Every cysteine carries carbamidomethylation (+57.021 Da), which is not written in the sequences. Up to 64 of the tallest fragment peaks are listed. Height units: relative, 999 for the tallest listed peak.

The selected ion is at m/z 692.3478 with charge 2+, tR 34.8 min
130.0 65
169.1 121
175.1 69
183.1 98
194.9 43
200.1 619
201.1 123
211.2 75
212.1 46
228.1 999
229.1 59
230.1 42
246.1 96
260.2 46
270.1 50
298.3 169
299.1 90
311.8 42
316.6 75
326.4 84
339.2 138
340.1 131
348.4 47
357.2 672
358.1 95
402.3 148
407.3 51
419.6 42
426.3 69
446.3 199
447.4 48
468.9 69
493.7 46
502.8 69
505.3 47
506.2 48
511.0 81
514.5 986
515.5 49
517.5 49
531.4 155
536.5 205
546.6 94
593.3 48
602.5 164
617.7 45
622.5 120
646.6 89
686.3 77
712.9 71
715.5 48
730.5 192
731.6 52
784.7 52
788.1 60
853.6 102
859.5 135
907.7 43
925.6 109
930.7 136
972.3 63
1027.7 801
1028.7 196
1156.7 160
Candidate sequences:
1. NLEPAEQAEQVR: secure
Molecular formula: C57H94N18O22
Monoisotopic mass: 1382.6790 Da
Error: +1.5 ppm
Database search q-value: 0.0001
Precursor neutral mass: 1382.681 Da
Peak labels:
130.0 65 unknown
169.1 121 unknown
175.1 69 y1
183.1 98 unknown
194.9 43 unknown
200.1 619 a2
201.1 123 unknown
211.2 75 b2-NH3
212.1 46 unknown
228.1 999 b2
229.1 59 unknown
230.1 42 unknown
246.1 96 unknown
260.2 46 unknown
270.1 50 unknown
298.3 169 unknown
299.1 90 unknown
311.8 42 unknown
316.6 75 unknown
326.4 84 unknown
339.2 138 b3-H2O
340.1 131 unknown
348.4 47 unknown
357.2 672 b3
358.1 95 b3 M+1
402.3 148 y3
407.3 51 unknown
419.6 42 unknown
426.3 69 a4
446.3 199 unknown
447.4 48 unknown
468.9 69 unknown
493.7 46 unknown
502.8 69 unknown
505.3 47 unknown
506.2 48 unknown
511.0 81 unknown
514.5 986 y9++
515.5 49 unknown
517.5 49 unknown
531.4 155 y4
536.5 205 unknown
546.6 94 unknown
593.3 48 unknown
602.5 164 y5
617.7 45 unknown
622.5 120 unknown
646.6 89 unknown
686.3 77 unknown
712.9 71 unknown
715.5 48 unknown
730.5 192 y6
731.6 52 y6 M+1
784.7 52 unknown
788.1 60 unknown
853.6 102 b8
859.5 135 y7
907.7 43 unknown
925.6 109 unknown
930.7 136 y8
972.3 63 unknown
1027.7 801 y9
1028.7 196 y9 M+1
1156.7 160 y10

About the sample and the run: The specimen is from Methylorubrum extorquens PA1. Conditions of this sample: strain: PA1; material: bacterial cells. The enzyme used for digestion was trypsin. Instrument and fragmentation method: Orbitrap Fusion, HCD. Fragment m/z values are accurate only to about 0.5.